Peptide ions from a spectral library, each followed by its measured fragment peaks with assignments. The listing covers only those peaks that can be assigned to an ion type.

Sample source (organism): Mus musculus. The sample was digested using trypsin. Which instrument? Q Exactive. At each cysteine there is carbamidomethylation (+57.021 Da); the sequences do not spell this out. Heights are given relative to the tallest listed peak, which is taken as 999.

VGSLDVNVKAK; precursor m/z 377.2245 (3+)
84.081 324 immonium K-NH3
86.097 999 immonium L/I
87.056 89 immonium N
117.066 57 int(GS-CO)
129.102 592 a2
130.086 86 y1-NH3
145.061 115 int(GS)
147.113 130 y1
157.096 92 b2
186.123 72 int(VN-CO)
187.107 110 int(DV-CO)
200.141 54 y2-H2O
201.122 146 y2-NH3
214.117 73 int(VN)
215.101 52 int(DV)
218.150 147 y2
228.170 81 int(VK)
229.117 71 int(LD)
329.144 120 int(DVN)
346.246 105 y3
373.171 83 int(GSLD)
428.215 82 int(DVNV)
445.313 118 y4
559.355 113 y5
658.433 58 y6
773.447 197 y7
Estimated probability: 99%